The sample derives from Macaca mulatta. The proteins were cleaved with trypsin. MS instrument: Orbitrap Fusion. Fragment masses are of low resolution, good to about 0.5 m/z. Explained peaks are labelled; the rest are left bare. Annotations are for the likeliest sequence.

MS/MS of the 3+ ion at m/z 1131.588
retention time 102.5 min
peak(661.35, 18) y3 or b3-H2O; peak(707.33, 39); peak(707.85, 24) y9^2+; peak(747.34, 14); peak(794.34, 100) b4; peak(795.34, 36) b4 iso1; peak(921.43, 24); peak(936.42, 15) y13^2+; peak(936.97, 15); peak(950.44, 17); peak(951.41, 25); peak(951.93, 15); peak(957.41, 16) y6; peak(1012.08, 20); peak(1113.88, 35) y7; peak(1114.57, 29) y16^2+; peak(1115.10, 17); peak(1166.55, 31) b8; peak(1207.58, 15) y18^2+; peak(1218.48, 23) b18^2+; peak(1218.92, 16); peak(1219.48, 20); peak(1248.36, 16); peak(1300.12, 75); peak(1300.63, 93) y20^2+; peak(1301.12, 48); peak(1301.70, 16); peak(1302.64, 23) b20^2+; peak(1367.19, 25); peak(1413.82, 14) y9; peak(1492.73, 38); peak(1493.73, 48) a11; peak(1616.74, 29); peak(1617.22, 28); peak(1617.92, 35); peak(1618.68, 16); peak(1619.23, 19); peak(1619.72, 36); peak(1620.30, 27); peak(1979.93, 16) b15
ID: [TMTpro]-LNFN[Deamidated]GEGEPEELMVDNWRPAQPLK[TMTpro] [0.50]; [TMTpro]-LN[Deamidated]FNGEGEPEELMVDNWRPAQPLK[TMTpro] [0.05]; another sequence or form [0.45]
Observed mass: 3391.742 Da